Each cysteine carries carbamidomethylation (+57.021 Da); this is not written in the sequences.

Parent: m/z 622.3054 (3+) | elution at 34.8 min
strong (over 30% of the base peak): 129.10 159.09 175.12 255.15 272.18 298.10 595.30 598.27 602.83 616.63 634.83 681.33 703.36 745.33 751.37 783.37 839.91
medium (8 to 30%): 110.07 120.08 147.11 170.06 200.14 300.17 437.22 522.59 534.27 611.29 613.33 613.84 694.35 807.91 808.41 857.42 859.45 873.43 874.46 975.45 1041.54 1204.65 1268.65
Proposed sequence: WLCHPLGQKFFM(ox)ER
Reliability: very high, 99%
Close rivals: -
Share of listed intensity explained: 76%
Bonds covered: 8 of 13
Precursor neutral mass: 1863.894 Da
Order taken from the database: P5-Q8, F11-E13
Peak identities: 110.07 [immonium H] | 120.08 [immonium F] | 159.09 [immonium W] | 175.12 [y1] | 272.18 [a2] | 298.10 [int. CH] | 300.17 [b2] | 437.22 [y6++] | 522.59 [y12+++] | 534.27 [y4-CH4SO] | 598.27 [y4] | 602.83 [y10-CH4SO++] | 616.63 [parent-NH3+++] | 634.83 [y10++] | 681.33 [y5-CH4SO] | 694.35 [y11-H2O++] | 703.36 [y11++] | 745.33 [y5] | 751.37 [y12-CH4SO++] | 783.37 [y12++] | 807.91 [y13-CH4SO++] | 808.41 [y13-CH4SO++ M+1] | 839.91 [y13++] | 873.43 [y6] | 975.45 [b8-NH3] | 1204.65 [y10-CH4SO] | 1268.65 [y10]

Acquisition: Sample details: run type: standard; material: synthetic tryptic peptide pool. The instrument in this experiment was Orbitrap Fusion ETD; ions were fragmented by HCD. No biological sample was used; the peptides were synthesised.